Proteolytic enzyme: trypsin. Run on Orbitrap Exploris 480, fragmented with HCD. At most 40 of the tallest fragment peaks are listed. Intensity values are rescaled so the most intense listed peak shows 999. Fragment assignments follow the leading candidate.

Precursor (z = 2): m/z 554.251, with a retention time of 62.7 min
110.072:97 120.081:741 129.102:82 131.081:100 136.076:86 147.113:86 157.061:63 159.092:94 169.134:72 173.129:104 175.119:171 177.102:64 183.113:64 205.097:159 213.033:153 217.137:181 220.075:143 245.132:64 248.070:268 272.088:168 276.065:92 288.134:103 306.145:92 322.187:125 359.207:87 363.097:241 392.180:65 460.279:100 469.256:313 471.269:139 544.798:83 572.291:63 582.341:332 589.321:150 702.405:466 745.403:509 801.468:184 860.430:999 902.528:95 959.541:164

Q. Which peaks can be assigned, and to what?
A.
175.119 y1
322.187 y2
469.256 y3
582.341 y4
745.403 y5
860.430 y6
248.070 b2
363.097 b3
220.075 a2
276.065 int C(+57.02)D
392.180 int DYL
120.081 immonium F
136.076 immonium Y

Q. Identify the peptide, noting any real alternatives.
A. {"SC(+57.02)DYLFFR": "near certain, 99%"}
Probable second peptide in the scan: FGTVLEALEK (2+), giving y1 147.113, b2 205.097, b3 306.145, y4 460.279, y5 589.321, y6 702.405, y7 801.468, y9 959.541